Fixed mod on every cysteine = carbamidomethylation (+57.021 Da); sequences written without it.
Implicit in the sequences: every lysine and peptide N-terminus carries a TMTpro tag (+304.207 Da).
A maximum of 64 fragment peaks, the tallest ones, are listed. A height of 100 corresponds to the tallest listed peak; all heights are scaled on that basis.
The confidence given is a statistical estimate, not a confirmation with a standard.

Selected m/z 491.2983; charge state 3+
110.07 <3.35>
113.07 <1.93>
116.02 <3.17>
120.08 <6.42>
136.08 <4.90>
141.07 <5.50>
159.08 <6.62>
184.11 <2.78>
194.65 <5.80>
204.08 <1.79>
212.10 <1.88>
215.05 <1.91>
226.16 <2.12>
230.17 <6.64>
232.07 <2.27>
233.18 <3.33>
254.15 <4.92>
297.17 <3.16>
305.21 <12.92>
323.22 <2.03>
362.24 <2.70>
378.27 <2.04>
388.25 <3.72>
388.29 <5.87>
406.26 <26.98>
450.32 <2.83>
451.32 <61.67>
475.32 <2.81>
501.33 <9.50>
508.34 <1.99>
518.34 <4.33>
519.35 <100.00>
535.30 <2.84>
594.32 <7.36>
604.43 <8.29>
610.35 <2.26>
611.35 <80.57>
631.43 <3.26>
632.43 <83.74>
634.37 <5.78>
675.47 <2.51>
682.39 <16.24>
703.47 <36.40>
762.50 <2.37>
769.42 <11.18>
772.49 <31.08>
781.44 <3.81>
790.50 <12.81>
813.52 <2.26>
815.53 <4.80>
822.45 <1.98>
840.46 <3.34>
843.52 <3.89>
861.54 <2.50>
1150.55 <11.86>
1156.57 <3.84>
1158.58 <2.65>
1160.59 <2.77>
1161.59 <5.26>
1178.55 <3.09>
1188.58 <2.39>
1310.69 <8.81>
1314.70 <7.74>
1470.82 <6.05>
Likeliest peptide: TLLASACK (prob. 99%)
Modifications: only the fixed ones | Formula: C52[13C]14H116N12[15N]4O18S | Calculated monoisotopic mass: 1470.8725 Da | Backbone bonds with an ion: 7 of 7 | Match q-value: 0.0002 | Protein match: Elongator complex protein 2 (Elp2, Q496Z0) | Protein positions: 578-585 | Protein's organism: Rattus norvegicus | Measured neutral mass: 1470.873 Da | Stretches of unproven order: none
Explained peaks: 451.32 y1; 226.16 y1^2; 611.35 y2; 682.39 y3; 769.42 y4; 840.46 y5; 406.26 b1; 519.35 b2; 632.43 b3; 703.47 b4; 790.50 b5; 861.54 b6; 594.32 y2-NH3; 822.45 y5-H2O; 501.33 b2-H2O; 772.49 b5-H2O; 843.52 b6-H2O; 378.27 a1; 604.43 a3; 675.47 a4; 762.50 a5; 141.07 internal AS-H2O; 159.08 internal AS; 204.08 internal AC-CO; 232.07 internal AC; 305.21 intact tag

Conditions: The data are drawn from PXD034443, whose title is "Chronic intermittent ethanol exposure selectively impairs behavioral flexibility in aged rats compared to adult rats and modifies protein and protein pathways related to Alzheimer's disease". The sample was prepared from Rattus norvegicus. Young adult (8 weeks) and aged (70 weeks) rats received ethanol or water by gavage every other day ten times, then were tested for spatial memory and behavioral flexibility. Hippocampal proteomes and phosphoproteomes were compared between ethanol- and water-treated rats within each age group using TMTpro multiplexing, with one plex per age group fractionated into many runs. Proteins were proteolysed with trypsin. What were the spectra measured on? Q Exactive HF.